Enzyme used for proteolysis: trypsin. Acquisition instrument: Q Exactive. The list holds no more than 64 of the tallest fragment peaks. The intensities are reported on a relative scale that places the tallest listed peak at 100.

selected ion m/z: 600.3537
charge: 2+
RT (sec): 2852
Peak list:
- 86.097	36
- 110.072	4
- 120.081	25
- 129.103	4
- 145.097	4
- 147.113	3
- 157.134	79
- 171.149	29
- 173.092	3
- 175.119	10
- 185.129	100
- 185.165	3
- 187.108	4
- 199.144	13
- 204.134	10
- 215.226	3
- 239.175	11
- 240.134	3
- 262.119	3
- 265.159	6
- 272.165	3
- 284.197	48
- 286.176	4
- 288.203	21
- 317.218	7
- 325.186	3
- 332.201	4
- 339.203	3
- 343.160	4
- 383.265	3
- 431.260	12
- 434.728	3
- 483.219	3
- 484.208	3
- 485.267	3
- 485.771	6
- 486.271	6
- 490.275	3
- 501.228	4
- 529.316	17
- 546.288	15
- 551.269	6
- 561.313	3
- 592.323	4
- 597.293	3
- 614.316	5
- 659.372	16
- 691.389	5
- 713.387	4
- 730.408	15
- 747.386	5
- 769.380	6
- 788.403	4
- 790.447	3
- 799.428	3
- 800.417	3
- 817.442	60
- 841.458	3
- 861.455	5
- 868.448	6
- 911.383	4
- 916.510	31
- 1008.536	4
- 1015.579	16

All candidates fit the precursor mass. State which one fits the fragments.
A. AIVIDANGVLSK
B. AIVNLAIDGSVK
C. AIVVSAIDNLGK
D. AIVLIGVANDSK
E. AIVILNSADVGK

Answer: C

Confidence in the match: very strong, 99%
Fragment assignments:
86.097,L/I immonium
129.103,y_1-H2O
147.113,y_1
157.134,a_2
171.149,internal-VV-CO
185.129,b_2
187.108,y_2-NH3
199.144,internal-VV
204.134,y_2
284.197,b_3
286.176,internal-VVS
317.218,y_3
343.160,internal-IDN
383.265,b_4
431.260,y_4
546.288,y_5
659.372,y_6
713.387,y_7-NH3
730.408,y_7
799.428,y_8-H2O
800.417,y_8-NH3
817.442,y_8
916.510,y_9
1015.579,y_10